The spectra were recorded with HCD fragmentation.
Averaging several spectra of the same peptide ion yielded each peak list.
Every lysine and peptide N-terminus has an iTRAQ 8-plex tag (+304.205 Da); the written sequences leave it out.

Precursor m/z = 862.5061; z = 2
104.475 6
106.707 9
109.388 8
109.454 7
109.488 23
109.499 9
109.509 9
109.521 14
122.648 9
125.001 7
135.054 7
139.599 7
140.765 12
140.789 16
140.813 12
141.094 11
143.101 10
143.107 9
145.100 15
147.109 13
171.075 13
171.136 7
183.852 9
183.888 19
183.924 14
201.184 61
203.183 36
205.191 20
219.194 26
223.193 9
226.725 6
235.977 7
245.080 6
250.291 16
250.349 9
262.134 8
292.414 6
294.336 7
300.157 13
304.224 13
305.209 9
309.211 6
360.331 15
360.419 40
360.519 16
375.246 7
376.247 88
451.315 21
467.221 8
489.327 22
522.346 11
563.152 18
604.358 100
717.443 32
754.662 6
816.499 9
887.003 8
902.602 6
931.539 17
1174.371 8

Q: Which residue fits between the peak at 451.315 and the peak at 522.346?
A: The separation is 71.031, consistent with alanine (A) at residue mass 71.037.

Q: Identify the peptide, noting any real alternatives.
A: AIDLVDEAAAK
Conf.: confident, 99%
Lower-ranked matches: nothing close

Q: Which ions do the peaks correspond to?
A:
* 451.315 = y1
* 522.346 = y2
* 376.247 = b1
* 489.327 = b2
* 604.358 = b3
* 717.443 = b4
* 816.499 = b5
* 931.539 = b6
* 305.209 = cleaved tag